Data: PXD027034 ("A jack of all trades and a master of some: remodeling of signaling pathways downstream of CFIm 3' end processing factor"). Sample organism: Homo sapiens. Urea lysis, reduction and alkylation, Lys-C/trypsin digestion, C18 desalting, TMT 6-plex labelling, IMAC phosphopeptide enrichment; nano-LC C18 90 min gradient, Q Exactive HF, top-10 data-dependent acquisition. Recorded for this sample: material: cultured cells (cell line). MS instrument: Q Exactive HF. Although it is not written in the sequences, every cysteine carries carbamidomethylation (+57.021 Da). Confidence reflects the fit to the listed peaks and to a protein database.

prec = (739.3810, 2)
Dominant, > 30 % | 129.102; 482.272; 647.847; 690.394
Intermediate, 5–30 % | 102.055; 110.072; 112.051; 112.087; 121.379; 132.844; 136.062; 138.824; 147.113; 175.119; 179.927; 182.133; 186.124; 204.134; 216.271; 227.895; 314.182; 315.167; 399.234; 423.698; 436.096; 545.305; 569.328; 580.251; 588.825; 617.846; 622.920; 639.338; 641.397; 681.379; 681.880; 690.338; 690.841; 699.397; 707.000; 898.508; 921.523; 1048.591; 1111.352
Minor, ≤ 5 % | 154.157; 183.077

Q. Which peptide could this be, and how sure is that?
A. {"LERT[Phospho]PQKNVQGK": "almost certain, 99%"}

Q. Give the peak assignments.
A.
precursor-H3PO4++: 690.394
y1-H2O: 129.102
b4-H3PO4: 482.272
y8: 898.508
y2: 204.134
y3-NH3: 315.167
b10-H3PO4++: 588.825
imm. E: 102.055
y10-H3PO4++: 569.328
y3-H2O: 314.182
imm. R-NH3: 112.087
b9-H3PO4: 1048.591
y1: 147.113
y2-H2O: 186.124
y5: 545.305
b4: 580.251
b3: 399.234

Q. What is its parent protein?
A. Replication factor C subunit 1 (RFC1, P35251), residues 503 to 514.

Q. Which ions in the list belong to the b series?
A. b3 and b4.

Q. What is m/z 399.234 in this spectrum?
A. At m/z 399.234: b3, corresponding to the first 3 residues (LER), charge 1+.

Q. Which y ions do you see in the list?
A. y1, y2, y5 and y8.